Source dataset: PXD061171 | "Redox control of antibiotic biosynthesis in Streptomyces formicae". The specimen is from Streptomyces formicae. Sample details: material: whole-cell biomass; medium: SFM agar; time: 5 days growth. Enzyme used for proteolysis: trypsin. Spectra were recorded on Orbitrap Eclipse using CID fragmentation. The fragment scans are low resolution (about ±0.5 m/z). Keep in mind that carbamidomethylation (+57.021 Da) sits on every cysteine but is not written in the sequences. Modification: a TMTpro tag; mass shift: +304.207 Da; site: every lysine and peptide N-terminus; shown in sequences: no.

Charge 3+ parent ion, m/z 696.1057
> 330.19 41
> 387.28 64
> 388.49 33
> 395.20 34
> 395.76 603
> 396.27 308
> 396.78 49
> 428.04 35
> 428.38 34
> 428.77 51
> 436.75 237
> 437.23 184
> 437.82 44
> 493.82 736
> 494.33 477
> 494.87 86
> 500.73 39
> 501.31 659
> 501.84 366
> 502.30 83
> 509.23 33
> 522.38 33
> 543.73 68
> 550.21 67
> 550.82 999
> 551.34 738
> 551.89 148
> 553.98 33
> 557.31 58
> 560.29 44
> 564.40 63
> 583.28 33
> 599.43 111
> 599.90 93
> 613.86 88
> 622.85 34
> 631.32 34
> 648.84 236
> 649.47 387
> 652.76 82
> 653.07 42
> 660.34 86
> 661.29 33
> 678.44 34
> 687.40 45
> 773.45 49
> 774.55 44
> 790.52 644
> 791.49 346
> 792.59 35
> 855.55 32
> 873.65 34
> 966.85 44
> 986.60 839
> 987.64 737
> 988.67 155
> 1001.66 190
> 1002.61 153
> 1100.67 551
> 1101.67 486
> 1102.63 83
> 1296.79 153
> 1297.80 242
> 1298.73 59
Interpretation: LLELVEVPVPEKL
Probability: 99%
Close rivals: none
Modifications: only the fixed ones
Calculated monoisotopic mass: 2085.2946 Da
Precursor mass error: +0.3 ppm
Explained intensity: 52%
Backbone bonds with an ion: 5 of 12
Observed mass: 2085.295 Da
Specificity: one end was not made by the enzyme
Stretches of unproven order: L1-E3, L4-E6, P8-V9, P10-E11, K12-L13
Peak identities: 550.82 = b7++, 986.60 = y6, 493.82 = y6++, 501.31 = b6++, 790.52 = y4, 395.76 = y4++, 1100.67 = b7, 1101.67 = b7 iso1, 791.49 = y4 iso1, 1001.66 = b6, 1296.79 = b9, 1002.61 = b6 iso1, 660.34 = b3, 564.40 = y2, 661.29 = b3 iso1